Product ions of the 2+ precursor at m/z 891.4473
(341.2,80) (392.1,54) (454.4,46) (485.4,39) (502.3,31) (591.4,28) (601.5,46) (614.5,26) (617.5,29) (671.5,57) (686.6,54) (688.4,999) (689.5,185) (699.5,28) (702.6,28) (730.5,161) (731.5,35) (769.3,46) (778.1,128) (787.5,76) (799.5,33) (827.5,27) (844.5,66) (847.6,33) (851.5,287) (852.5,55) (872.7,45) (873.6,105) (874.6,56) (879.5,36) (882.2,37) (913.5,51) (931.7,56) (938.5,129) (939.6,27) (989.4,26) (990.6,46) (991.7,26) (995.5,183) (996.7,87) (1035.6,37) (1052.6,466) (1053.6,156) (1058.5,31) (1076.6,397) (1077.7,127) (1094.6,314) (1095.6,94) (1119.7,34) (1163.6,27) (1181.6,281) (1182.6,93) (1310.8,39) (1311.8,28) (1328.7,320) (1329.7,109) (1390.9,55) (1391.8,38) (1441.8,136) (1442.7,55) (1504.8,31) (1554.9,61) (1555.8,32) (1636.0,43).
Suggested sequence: VQILFEGGSYPAQNMK
Assignment confidence: 0.99
Elemental formula: C80H124N20O24S | Calculated monoisotopic mass: 1780.8818 Da | Bonds covered: 12 of 15 | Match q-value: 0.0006 | Protein: Uncharacterized protein (SAMN02745229_04003, A0A1M6G0C2) | Location: 343-358 | Taxon: Butyrivibrio fibrisolvens | Neutral mass: 1780.880 Da
Fragment assignments:
(341.2,80)[b3] (392.1,54)[y3] (454.4,46)[b4] (485.4,39)[?] (502.3,31)[y4-18] (591.4,28)[y5] (601.5,46)[b5] (614.5,26)[?] (617.5,29)[?] (671.5,57)[y6-17] (686.6,54)[?] (688.4,999)[y6] (689.5,185)[y6+i] (699.5,28)[?] (702.6,28)[a6] (730.5,161)[b6] (731.5,35)[b6+i] (769.3,46)[?] (778.1,128)[y14(2+)] (787.5,76)[b7] (799.5,33)[?] (827.5,27)[b8-17] (844.5,66)[b8] (847.6,33)[?] (851.5,287)[y7] (852.5,55)[y7+i] (872.7,45)[?] (873.6,105)[?] (874.6,56)[?] (879.5,36)[?] (882.2,37)[?] (913.5,51)[b9-18] (931.7,56)[?] (938.5,129)[y8] (939.6,27)[y8+i] (989.4,26)[?] (990.6,46)[?] (991.7,26)[?] (995.5,183)[y9] (996.7,87)[y9+i] (1035.6,37)[y10-17] (1052.6,466)[y10] (1053.6,156)[y10+i] (1058.5,31)[?] (1076.6,397)[b10-18] (1077.7,127)[b10-18+i] (1094.6,314)[b10] (1095.6,94)[b10+i] (1119.7,34)[?] (1163.6,27)[y11-18] (1181.6,281)[y11] (1182.6,93)[y11+i] (1310.8,39)[?] (1311.8,28)[?] (1328.7,320)[y12] (1329.7,109)[y12+i] (1390.9,55)[b13] (1391.8,38)[b13+i] (1441.8,136)[y13] (1442.7,55)[y13+i] (1504.8,31)[b14] (1554.9,61)[y14] (1555.8,32)[y14+i] (1636.0,43)[?].

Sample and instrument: Sample conditions: medium: YCFA medium. Cleaved with trypsin. Fragmentation technique: CID. Fragment masses are of low resolution, good to about 0.5 m/z.